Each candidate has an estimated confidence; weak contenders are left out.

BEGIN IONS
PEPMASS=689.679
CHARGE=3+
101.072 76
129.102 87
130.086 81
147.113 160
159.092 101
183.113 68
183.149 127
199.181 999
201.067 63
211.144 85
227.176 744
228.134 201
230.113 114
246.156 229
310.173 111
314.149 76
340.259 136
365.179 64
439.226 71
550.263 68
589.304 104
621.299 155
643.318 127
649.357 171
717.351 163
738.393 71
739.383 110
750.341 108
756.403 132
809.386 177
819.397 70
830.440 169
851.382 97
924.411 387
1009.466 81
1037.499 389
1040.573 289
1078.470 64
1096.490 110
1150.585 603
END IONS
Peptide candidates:
  [Carbamidomethyl]-AGAPGSAVALANDGNGVLNDAR [0.20]
  LIC[Carbamidomethyl]DLGIRVM[Oxidation]QEC[Carbamidomethyl]MGKK [0.20]
  anything else [0.60]
Fragment matches under the best match: y2 (246.156), b9 (739.383), a1 (101.072)

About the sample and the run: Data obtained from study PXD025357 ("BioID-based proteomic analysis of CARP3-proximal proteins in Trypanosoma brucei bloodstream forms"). Organism(s): Trypanosoma brucei. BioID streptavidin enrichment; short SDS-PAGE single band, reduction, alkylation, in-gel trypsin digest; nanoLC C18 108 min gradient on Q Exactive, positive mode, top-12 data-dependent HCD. The sample: material: cells; time: bloodstream form. enzyme=trypsin. Mass spectrometer: Q Exactive. Fragment peaks have been charge-reduced to 1+ wherever their charge could be determined.